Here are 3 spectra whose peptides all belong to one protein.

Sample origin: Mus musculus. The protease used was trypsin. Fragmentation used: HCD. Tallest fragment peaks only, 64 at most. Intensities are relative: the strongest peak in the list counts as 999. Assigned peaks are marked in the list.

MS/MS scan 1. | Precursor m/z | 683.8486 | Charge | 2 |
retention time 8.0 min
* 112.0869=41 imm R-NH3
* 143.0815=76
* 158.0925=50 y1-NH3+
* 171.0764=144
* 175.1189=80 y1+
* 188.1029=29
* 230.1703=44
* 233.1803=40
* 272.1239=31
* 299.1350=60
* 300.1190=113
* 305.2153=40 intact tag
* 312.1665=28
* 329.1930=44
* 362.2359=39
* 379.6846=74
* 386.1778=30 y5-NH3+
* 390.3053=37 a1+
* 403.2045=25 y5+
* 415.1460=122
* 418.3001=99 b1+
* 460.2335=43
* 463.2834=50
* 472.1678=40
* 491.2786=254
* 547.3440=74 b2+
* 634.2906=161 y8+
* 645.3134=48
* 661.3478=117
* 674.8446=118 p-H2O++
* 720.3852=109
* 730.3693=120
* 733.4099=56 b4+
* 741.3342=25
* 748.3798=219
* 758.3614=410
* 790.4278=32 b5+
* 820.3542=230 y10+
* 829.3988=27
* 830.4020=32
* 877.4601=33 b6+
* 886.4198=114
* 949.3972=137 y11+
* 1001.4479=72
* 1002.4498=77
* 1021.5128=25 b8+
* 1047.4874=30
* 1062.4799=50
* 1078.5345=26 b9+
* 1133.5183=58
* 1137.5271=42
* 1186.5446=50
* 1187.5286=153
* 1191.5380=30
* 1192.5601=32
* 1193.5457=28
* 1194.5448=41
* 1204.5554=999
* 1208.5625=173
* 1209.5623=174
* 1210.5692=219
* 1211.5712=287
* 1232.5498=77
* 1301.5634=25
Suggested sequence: (tmtpro)-LEGEGSSGGGGR
Certainty: 0.99

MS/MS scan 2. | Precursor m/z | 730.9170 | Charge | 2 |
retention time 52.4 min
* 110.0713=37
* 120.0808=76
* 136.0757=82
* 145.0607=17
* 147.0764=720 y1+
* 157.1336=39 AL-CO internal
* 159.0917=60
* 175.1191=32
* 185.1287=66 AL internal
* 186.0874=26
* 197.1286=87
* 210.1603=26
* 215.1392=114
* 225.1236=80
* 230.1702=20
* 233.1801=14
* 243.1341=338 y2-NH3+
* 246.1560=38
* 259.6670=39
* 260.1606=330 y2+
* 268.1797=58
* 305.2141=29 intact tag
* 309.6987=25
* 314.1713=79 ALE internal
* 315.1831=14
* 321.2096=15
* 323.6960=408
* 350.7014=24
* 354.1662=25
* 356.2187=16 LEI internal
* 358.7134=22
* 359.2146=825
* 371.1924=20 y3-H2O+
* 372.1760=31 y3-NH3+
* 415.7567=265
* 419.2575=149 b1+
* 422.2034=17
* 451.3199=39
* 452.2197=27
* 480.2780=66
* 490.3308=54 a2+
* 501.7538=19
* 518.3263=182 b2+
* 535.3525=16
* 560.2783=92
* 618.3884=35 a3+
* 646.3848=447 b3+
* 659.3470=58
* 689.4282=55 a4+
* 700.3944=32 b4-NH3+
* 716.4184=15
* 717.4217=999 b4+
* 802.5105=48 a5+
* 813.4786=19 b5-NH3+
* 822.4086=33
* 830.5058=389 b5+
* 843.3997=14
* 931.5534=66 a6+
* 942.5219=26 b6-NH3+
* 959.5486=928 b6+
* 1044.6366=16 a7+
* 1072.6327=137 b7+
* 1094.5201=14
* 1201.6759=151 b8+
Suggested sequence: (tmtpro)-NVQALEIELQ
Certainty: 0.99

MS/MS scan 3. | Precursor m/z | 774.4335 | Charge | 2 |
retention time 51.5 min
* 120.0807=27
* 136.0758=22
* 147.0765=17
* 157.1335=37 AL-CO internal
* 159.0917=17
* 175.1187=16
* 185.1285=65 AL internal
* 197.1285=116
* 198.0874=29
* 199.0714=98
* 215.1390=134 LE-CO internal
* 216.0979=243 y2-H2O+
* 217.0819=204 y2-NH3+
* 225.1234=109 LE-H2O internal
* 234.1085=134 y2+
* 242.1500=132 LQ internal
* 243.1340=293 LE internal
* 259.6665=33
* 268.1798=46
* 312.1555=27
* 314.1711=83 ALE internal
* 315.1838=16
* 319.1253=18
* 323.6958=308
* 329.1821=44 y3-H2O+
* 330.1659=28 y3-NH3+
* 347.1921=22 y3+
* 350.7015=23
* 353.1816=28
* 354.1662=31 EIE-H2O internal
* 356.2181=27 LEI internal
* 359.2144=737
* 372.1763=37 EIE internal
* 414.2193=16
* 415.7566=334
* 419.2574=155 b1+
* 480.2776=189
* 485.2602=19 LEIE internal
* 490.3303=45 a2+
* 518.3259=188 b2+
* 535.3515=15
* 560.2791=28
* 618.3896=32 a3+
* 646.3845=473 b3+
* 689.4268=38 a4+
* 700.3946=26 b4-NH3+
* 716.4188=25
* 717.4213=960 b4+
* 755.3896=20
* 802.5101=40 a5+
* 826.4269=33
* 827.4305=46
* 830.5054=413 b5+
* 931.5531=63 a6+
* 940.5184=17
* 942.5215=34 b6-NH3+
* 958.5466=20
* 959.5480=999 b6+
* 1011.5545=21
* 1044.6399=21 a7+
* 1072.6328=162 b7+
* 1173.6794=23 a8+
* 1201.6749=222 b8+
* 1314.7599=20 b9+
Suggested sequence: (tmtpro)-NVQALEIELQS
Certainty: 0.99

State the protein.
Keratin, type I cytoskeletal 10 (KRT10, P13645, Homo sapiens).

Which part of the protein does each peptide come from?
NVQALEIELQ (371-380), NVQALEIELQS (371-381), LEGEGSSGGGGR (453-464).

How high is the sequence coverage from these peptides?
4% coverage, from 23 of 584 residues.